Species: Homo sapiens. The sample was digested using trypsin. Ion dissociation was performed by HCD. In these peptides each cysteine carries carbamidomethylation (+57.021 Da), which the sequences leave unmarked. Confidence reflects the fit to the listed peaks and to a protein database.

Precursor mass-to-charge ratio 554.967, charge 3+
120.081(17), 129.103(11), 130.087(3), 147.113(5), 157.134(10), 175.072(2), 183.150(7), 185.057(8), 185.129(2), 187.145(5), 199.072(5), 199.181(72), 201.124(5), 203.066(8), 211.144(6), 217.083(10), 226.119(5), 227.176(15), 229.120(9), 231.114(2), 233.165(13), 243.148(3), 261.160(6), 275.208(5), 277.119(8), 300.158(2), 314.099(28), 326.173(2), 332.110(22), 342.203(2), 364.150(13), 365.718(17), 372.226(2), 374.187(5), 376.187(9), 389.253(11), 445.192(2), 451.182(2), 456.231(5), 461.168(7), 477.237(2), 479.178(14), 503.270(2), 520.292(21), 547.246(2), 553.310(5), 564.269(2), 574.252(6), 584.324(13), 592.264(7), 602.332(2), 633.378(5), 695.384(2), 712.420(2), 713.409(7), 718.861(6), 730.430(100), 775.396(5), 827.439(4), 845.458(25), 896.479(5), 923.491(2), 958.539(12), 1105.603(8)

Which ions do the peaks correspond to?
y1+: 147.113
y2+: 275.208
y3+: 389.253
y4+: 520.292
y5+: 633.378
y6+: 730.430
y6++: 365.718
y7+: 845.458
y8+: 958.539
y9+: 1105.603
y9++: 553.310
y12++: 718.861
y13++: 775.396
b2+: 227.176
b3+: 342.203
y1-H2O+: 129.103
y1-NH3+: 130.087
y3-NH3+: 372.226
y4-NH3+: 503.270
y6-NH3+: 713.409
y7-H2O+: 827.439
a2+: 199.181
DS-CO internal: 175.072
PL-CO internal: 183.150
DS-H2O internal: 185.057
SE-H2O internal: 199.072
LD-CO internal: 201.124
DS internal: 203.066
PL internal: 211.144
SE internal: 217.083
LD internal: 229.120
FI-CO internal: 233.165
NK internal: 243.148
FI internal: 261.160
EF internal: 277.119
DSE-H2O internal: 314.099
IDP internal: 326.173
DSE internal: 332.110
SEF internal: 364.150
MNK internal: 374.187
FID internal: 376.187
LDSE internal: 445.192
PLMN internal: 456.231
SEFI internal: 477.237
DSEF internal: 479.178
PLMNK internal: 584.324
Imm-F: 120.081

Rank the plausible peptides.
LLDSEFIDPLMNKK 99%